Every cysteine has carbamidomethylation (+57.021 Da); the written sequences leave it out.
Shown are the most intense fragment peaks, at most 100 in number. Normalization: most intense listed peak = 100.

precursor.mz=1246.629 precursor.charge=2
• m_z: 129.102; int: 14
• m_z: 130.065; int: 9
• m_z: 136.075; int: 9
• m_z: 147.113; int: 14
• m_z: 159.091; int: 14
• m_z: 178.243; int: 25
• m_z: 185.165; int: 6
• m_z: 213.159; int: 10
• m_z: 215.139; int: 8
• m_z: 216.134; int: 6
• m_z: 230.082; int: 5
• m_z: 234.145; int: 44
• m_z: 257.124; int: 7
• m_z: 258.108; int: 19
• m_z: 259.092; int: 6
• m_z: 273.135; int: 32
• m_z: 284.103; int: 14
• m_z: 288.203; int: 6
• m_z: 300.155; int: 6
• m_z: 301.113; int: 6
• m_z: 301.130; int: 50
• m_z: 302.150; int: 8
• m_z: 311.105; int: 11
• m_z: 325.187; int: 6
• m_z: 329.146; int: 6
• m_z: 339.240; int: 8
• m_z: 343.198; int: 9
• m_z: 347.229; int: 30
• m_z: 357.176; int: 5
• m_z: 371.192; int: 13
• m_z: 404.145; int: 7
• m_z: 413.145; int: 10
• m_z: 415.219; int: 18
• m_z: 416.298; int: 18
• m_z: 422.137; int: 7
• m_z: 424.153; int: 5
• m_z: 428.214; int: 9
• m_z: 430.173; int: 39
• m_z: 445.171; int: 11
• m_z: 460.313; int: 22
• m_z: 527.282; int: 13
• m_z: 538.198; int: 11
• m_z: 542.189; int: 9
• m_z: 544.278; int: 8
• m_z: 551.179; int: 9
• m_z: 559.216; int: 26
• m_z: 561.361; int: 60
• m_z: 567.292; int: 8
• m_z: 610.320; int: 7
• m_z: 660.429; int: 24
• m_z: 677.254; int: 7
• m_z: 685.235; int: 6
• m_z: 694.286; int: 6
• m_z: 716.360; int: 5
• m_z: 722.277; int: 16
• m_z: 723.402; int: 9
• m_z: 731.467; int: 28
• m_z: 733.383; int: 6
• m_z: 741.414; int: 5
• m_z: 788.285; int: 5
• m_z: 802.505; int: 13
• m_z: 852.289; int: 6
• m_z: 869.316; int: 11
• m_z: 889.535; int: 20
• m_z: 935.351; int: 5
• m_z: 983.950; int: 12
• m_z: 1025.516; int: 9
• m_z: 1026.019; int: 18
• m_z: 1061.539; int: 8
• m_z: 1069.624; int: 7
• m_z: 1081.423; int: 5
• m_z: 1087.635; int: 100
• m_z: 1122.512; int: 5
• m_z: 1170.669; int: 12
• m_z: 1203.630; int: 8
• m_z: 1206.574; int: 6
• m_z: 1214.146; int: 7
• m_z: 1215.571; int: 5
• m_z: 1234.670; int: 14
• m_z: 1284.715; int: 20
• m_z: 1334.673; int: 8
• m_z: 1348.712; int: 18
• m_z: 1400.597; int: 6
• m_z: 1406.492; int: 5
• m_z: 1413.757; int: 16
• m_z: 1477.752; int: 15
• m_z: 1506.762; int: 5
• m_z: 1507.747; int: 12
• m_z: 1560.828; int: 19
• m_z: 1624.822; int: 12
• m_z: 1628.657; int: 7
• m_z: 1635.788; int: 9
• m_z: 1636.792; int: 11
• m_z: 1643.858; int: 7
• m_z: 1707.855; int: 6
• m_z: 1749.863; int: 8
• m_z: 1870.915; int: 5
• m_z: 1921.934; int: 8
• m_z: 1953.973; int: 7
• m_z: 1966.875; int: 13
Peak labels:
- 147.113: y1 +K
- 416.298: y3 +IR
- 733.383: y6 +SDD
- 1203.630: y10
- 1334.673: y11 +M
- 1506.762: y13 +TA
- 1635.788: y14 +E
- 1025.516: y18^2+
- 258.108: b3 +AN[Deamidated]A
- 371.192: b4 +I
- 129.102: y1-H2O
- 716.360: y6-NH3
- 343.198: a4
- 1026.019: y18^2+ isotope
- 1636.792: y14 isotope
Peptide call: AN[Deamidated]AIAPGFIETAMTQQLSDDIRK selected as M+1
Reliability: likely, 80%
Measured neutral mass: 2491.243 Da (M+1 peak)

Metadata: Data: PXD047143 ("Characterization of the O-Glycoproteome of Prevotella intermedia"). This sample is of Prevotella intermedia ATCC 25611 = DSM 20706 origin. The sample: strain: ATCC 25611. The proteins had been digested by trypsin. Spectra from Orbitrap Fusion Lumos, fragmentation method HCD.